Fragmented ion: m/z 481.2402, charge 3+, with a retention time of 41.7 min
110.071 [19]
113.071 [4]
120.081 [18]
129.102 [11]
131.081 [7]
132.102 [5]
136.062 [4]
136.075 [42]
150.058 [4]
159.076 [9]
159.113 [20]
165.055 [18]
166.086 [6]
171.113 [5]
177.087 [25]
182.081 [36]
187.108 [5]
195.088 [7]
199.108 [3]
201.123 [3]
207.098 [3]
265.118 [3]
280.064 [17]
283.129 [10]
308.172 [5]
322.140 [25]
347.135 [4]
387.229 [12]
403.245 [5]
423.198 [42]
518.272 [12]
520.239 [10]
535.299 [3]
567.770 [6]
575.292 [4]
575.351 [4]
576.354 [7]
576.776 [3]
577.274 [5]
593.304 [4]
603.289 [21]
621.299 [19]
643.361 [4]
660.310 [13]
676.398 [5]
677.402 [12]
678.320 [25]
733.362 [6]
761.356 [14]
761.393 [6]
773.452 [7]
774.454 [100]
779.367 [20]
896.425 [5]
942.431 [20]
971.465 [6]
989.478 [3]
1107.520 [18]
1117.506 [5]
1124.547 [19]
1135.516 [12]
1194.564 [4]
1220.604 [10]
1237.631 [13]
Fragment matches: b2-NH3++ = 120.081, imm Y = 136.075, y2-H2O+ = 159.076, y2+ = 177.087, b3+ = 403.245, b4+ = 518.272, y10++ = 520.239, b10-H2O++ = 567.770, b10++ = 576.776, b6+ = 761.393, b9-H2O+ = 971.465, b9+ = 989.478, b10-NH3+ = 1135.516
Candidates:
- RVFDKDGNGYISA [0.99]
Modified residues: none; Formula: C63H96N18O21; Share of listed intensity explained: 20%; Backbone bonds with an ion: 6 of 12; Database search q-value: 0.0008; Species: Homo sapiens; Measured neutral mass: 1440.699 Da

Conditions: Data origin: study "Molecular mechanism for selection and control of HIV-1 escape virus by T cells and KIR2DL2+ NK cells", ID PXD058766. Species listed for the study: Homo sapiens and Human immunodeficiency virus 1. Sample details: strain: CD4.221-C*12:02; material: B lymphoblastoid cells; treatment: HIV-1 NL4-3 PolV472A infection; genotype: virus Pol V472A mutant; time: 3 days post infection; extract: HLA class I peptides (W6/32 immunoprecipitation); fraction: odd fraction pool. The peptides went into the measurement without being digested by a protease. Mass spectrometer: Q Exactive HF.